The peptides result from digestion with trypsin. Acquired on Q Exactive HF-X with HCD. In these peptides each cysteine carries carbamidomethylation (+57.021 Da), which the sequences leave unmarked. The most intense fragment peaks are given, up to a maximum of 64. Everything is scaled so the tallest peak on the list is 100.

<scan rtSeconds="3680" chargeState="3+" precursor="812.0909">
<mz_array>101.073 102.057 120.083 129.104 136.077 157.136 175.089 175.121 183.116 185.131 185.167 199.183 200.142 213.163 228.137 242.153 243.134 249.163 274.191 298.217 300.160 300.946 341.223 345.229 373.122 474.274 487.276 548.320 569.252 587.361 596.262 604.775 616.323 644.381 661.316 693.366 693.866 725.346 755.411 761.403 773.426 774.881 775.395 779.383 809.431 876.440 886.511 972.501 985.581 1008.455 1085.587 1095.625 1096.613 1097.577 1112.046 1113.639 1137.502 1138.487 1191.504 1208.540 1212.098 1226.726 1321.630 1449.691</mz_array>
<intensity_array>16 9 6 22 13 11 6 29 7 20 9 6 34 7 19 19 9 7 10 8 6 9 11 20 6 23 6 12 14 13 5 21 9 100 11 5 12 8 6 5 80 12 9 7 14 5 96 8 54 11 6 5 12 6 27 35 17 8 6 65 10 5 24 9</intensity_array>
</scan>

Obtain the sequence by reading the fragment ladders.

Precursor m/z 812.0909 at 3+ works out to 2433.251 Da neutral mass.

y series | from C-terminus | start H2O + H+ (19.018):
y1 175.121: +156.103 = R
y2 274.191: +99.070 = V
y3 345.229: +71.038 = A
y4 474.274: +129.045 = E
y5 587.361: +113.087 = L/I
y6 644.381: +57.020 = G
y7 773.426: +129.045 = E
y8 886.511: +113.085 = L/I
y9 985.581: +99.070 = V
y10 1113.639: +128.058 = Q
y11 1226.726: +113.087 = L/I
Gap from the last y ion to MH+: 1207.53 = an unassigned stretch

b ladder from the N-terminus, baseline proton = 1.007:
b(n) 487.276: +486.269 = an unassigned stretch
b(n) 616.323: +129.047 = E
b(n) 779.383: +163.060 = Y
b(n) 1008.455: +229.072 = maybe D + N; order not shown
b(n) 1137.502: +129.047 = E
b(n) 1208.540: +71.038 = A
b(n) 1321.630: +113.090 = L/I
b(n) 1449.691: +128.061 = Q

Partial sequence: [486.269]EY[229.072]EALQVLEGLEAVR. Read L as L or I.

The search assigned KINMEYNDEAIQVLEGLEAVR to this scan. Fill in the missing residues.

- KINM: calculated 486.262, observed 486.269
- ND: calculated 229.070, observed 229.072
The peptide's calculated mass is 2433.221 Da.

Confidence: confident
Assignments: y1 = 175.121; y2 = 274.191; y3 = 345.229; y4 = 474.274; y5 = 587.361; y6 = 644.381; y7 = 773.426; y8 = 886.511; y9 = 985.581; y10 = 1113.639; y11 = 1226.726; b4 = 487.276; b5 = 616.323; b6 = 779.383; b8 = 1008.455; b9 = 1137.502; b9^2 = 569.252; b10 = 1208.540; b10^2 = 604.775; b11 = 1321.630; b11^2 = 661.316; b12 = 1449.691; b12^2 = 725.346; b13^2 = 774.881; y7-H2O = 755.411; y10-H2O = 1095.625; y10-NH3 = 1096.613; y10-H2O^2 = 548.320; b10-NH3 = 1191.504; b10-NH3^2 = 596.262; internal AI-CO = 157.136; internal AI = 185.131; internal VL-CO = 185.167; internal IN-CO = 200.142; internal VL = 213.163; internal IN = 228.137; internal IQ = 242.153; internal LEG = 300.160; internal IQV = 341.223; imm Q = 101.073; imm E = 102.057; imm Y = 136.077